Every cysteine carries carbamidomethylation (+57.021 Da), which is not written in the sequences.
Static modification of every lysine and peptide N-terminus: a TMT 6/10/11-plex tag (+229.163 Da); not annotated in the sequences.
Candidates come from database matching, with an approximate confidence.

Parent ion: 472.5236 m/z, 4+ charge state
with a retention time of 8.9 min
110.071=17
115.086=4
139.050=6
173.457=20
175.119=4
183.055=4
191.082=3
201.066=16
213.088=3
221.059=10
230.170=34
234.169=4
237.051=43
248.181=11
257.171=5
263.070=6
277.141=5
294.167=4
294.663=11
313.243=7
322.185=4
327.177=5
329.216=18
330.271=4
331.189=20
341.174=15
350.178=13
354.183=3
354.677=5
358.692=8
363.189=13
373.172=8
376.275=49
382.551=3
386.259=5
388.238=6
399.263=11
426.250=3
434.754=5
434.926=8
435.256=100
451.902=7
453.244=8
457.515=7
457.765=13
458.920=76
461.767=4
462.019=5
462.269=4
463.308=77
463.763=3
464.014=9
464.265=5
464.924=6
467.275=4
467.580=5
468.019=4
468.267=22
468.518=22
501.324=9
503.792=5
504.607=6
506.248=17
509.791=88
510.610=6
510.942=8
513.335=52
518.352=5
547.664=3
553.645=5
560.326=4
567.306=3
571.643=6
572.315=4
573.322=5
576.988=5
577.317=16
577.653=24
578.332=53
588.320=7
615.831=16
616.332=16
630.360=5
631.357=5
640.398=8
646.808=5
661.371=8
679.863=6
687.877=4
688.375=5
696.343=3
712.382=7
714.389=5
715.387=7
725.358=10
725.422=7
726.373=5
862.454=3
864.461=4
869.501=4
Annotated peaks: {"376.275": "y1+", "513.335": "y2+", "257.171": "y2++", "725.422": "y4+", "509.791": "y6++", "567.306": "y7++", "615.831": "y8++", "388.238": "b2+", "501.324": "b3+", "329.216": "b4++", "869.501": "b6+", "435.256": "b6++", "630.360": "b9++", "687.877": "b10++", "458.920": "b10+++", "504.607": "b11+++", "640.398": "b4-NH3+", "426.250": "b6-H2O++", "573.322": "b8-NH3++", "468.019": "p-H2O++++", "468.267": "p-NH3++++", "213.088": "int. PD", "294.167": "int. HR", "506.248": "int. RPDH", "110.071": "imm(H)", "230.170": "whole tag", "468.518": "p-NH3++++ isotope", "616.332": "y8++ isotope", "688.375": "b10++ isotope"}
First choice: TGLRPDHRPDHK (very high, 99%)
Formula: C76[13C]8H137N25[15N]2O22
Intensity explained: 48%
Cleavages seen: 9 of 11
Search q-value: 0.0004
Species: Homo sapiens
Residues the ladder does not order: T1-G2, H7-R8

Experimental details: The biological source of the sample is Homo sapiens. Sample conditions: material: sperm from semen; clinical group: normal. Proteins were digested with trypsin. Instrument = Orbitrap Fusion; fragmentation = HCD.